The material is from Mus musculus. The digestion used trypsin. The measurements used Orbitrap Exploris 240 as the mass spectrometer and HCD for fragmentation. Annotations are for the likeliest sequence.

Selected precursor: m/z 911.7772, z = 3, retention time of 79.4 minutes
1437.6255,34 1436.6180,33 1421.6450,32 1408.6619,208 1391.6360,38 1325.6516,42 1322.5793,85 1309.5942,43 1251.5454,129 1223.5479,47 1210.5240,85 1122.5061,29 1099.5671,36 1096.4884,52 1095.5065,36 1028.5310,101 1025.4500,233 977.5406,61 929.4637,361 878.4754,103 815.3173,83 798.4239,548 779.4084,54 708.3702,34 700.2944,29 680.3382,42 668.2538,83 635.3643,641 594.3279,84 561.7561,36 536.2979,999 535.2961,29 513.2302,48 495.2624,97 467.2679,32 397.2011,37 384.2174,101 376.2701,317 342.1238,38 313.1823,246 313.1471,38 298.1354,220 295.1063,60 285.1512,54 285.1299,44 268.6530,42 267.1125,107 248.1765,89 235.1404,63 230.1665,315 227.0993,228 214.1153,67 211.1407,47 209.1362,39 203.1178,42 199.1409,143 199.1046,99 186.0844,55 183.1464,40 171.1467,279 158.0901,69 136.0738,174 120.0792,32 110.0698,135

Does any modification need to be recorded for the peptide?
Yes. Modification entry: carbamidomethylation on C21 and a TMT 6/10/11-plex tag on K22.

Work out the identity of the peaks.
m/z 110.0698: imm H
m/z 120.0792: imm F
m/z 136.0738: imm Y
m/z 158.0901: NA-CO internal
m/z 171.1467: a2
m/z 183.1464: PI-CO internal
m/z 186.0844: NA internal
m/z 199.1046: PE-CO internal
m/z 199.1409: b2
m/z 211.1407: PI internal
m/z 214.1153: VN internal
m/z 227.0993: PE internal
m/z 230.1665: tag ion
m/z 267.1125: MY-CO internal
m/z 268.6530: y2²⁺
m/z 285.1299: FH internal
m/z 285.1512: VNA internal
m/z 295.1063: MY internal
m/z 298.1354: PEA internal
m/z 313.1823: b3
m/z 342.1238: DPE internal
m/z 376.2701: y1
m/z 384.2174: b4
m/z 397.2011: PEAV internal
m/z 495.2624: PIFH internal
m/z 536.2979: y2
m/z 594.3279: PIFHV internal
m/z 635.3643: y3
m/z 708.3702: PIFHVN internal
m/z 798.4239: y4
m/z 878.4754: b8
m/z 929.4637: y5
m/z 977.5406: b9
m/z 1028.5310: y6
m/z 1099.5671: y7
m/z 1325.6516: y9
m/z 1391.6360: b13-NH3
m/z 1408.6619: b13

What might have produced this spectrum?
VVNAPIFHVNSDDPEAVMYVC[+57.0215]K[+229.1629]
Est. probability: 99%

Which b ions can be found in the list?
b2, b3, b4, b8, b9 and b13.